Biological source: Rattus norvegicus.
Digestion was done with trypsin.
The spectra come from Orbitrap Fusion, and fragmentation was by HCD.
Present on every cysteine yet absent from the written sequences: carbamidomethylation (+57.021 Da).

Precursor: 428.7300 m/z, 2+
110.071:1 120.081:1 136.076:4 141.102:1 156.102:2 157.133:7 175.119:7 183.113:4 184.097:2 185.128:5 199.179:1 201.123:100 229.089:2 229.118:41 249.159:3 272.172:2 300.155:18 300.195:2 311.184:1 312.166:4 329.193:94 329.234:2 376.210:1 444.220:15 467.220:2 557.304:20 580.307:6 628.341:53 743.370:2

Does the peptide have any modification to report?
The answer is no.

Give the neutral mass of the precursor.
By the relation M = (m/z − 1.00728) × 2, M is 855.445 Da.

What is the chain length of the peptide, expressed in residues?
8 residues long.

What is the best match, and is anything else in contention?
DLALDPGR, probability 99%

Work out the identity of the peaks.
  175.119 y1
  329.193 y3
  444.220 y4
  557.304 y5
  628.341 y6
  229.118 b2
  300.155 b3
  311.184 y3-H2O
  312.166 y3-NH3
  201.123 a2
  157.133 int(LA-CO)
  185.128 int(LA)